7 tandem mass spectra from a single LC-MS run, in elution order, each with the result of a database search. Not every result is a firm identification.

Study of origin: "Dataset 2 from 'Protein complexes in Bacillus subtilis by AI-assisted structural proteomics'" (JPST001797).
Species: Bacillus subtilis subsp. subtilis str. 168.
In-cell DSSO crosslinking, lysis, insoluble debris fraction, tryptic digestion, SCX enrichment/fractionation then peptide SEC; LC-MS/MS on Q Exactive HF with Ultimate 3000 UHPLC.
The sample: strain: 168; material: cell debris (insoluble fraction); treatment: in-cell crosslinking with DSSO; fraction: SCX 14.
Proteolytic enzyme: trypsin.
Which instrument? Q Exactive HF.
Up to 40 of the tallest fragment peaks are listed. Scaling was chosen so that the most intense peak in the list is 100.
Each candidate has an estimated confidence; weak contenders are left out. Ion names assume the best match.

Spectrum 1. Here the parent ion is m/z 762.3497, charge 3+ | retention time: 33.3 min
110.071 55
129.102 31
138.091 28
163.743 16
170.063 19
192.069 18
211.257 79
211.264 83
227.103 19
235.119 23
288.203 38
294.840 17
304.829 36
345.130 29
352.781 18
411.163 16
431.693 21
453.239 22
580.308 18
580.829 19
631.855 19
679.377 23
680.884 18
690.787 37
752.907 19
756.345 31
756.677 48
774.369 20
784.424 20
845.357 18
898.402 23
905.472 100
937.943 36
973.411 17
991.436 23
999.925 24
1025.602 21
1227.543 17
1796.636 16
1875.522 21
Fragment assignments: no assignments
Possible identities: none found
Precursor neutral mass: 2284.027 Da

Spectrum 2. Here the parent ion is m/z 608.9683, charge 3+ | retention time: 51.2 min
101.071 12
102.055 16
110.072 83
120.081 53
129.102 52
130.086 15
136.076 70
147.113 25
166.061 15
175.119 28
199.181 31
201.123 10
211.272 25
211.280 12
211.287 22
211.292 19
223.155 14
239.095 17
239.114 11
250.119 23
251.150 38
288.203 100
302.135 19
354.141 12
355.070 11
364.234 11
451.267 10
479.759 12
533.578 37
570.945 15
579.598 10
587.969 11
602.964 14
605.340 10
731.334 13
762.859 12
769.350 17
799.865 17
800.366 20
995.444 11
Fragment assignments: 288.203 [y2], 110.072 [imm(H)], 533.578 [y12 3+], 199.181 [a2], 175.119 [y1], 800.366 [y12 2+ 13C], 799.865 [y12 2+], 769.350 [b12 2+], 602.964 [parent-H2O 3+], 731.334 [y11 2+], 354.141 [internal HTD], 479.759 [b8 2+], 101.071 [imm(Q)], 995.444 [y7], 364.234 [b3]
Possible identities:
* LLHTDHIQMM(+15.99)WDLR - uncertain
* LLHTDHIQM(+15.99)MWDLR - uncertain
The site of the modification is ambiguous.
Precursor neutral mass: 1823.883 Da

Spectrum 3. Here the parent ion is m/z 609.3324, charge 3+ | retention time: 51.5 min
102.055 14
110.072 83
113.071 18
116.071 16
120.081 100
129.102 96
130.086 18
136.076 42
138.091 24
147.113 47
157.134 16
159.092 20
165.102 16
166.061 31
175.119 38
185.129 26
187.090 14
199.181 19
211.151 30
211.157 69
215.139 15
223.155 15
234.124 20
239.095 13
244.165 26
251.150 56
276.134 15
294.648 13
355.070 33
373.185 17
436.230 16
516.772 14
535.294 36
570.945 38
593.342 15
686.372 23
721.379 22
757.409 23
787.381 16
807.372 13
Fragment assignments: 110.072 [imm(H)], 136.076 [imm(Y)], 175.119 [y1], 535.294 [y9 2+], 757.409 [b7], 593.342 [y5], 102.055 [imm(E)]
Possible identities:
* KDTLGLEPHEIAALYR - uncertain
Precursor neutral mass: 1824.975 Da

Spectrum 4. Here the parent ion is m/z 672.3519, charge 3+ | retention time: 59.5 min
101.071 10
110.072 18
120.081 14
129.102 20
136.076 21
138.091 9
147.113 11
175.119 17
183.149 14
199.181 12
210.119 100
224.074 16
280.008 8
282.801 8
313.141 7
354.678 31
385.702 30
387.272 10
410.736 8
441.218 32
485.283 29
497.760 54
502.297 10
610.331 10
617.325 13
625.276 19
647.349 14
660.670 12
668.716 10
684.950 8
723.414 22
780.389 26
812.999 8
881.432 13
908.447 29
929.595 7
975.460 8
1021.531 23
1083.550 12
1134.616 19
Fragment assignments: no assignments
Possible identities: none found
Precursor neutral mass: 2014.034 Da

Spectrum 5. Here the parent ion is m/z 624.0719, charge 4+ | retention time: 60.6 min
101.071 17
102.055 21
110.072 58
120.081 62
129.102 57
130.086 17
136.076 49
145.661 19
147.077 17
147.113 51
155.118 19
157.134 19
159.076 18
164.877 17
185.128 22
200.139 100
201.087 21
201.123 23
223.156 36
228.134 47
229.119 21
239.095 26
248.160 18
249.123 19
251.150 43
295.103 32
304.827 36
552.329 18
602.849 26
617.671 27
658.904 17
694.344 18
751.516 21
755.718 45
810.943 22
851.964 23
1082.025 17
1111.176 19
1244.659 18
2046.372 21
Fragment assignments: no assignments
Possible identities: no reliable match
Precursor neutral mass: 2492.258 Da

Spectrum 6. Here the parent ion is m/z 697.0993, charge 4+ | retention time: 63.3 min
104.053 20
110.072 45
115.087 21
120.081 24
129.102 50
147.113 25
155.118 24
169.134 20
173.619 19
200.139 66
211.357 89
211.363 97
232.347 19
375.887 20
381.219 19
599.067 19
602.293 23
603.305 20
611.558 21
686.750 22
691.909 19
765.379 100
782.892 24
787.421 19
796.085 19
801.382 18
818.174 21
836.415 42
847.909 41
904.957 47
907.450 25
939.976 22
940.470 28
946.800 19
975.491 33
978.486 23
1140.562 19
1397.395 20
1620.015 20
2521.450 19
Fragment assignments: 765.379 [y7], 129.102 [y1-H2O], 110.072 [imm(H)], 836.415 [y8], 847.909 [b16 2+], 975.491 [b19 2+], 940.470 [b18 2+ 13C], 907.450 [y9], 147.113 [y1], 120.081 [imm(F)], 978.486 [y10], 939.976 [b18 2+], 603.305 [b17 3+], 104.053 [imm(M)]
Possible identities:
* KNSIEATDGTPAHLQMLAAAGDFEGLK - uncertain
Precursor neutral mass: 2784.368 Da

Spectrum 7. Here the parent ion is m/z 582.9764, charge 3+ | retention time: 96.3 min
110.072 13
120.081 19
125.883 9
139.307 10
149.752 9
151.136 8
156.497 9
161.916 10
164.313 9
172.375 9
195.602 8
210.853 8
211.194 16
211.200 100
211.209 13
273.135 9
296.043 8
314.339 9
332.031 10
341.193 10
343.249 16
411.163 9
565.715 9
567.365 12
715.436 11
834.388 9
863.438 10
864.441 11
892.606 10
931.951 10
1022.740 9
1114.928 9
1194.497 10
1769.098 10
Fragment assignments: no assignments
Possible identities: no confident match
Precursor neutral mass: 1745.907 Da